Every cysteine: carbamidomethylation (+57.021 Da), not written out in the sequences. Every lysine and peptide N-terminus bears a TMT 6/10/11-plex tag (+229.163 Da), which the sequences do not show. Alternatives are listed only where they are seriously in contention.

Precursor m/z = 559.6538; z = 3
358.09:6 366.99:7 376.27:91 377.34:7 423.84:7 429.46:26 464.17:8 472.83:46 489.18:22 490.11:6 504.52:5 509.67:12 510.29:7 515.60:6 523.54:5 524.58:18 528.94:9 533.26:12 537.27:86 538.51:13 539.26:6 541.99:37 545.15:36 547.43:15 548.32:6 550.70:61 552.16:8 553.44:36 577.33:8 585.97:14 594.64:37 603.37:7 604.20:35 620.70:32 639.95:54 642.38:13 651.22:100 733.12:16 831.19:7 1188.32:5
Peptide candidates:
1. LSTEGNLEDLK, 0.99
PTMs: only the fixed ones; Molecular formula: C67[13C]8H127N15[15N]2O25; Monoisotopic mass: 1675.9398 Da; Bonds covered: 6 of 10; Source protein: Adhesion G protein-coupled receptor L3 (Adgrl3, Q80TS3); Location: 772-782; Neutral mass: 1675.940 Da
Annotation: 651.22 b10²⁺ | 376.27 y1 | 537.27 b8²⁺ | 472.83 b7²⁺ | 594.64 b9²⁺ | 553.44 p-H2O³⁺ | 604.20 y3 | 489.18 y2 | 733.12 y4 | 642.38 b10-H2O²⁺ or b4-H2O | 509.67 y7²⁺ | 464.17 b7-H2O²⁺ or b7-NH3²⁺ | 831.19 b6 | 366.99 y4²⁺ | 377.34 y1 isotope | 423.84 y5²⁺ | 358.09 y1-H2O | 490.11 y2 isotope | 1188.32 b9

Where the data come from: The sample comes from Mus musculus. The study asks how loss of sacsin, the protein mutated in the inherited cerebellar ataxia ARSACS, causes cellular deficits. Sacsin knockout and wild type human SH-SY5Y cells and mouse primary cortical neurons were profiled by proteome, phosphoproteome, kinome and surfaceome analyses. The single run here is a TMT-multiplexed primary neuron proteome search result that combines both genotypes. Enzymatic digestion was performed using trypsin. Fragmentation | CID. Expect fragment mass errors of up to 0.5 m/z.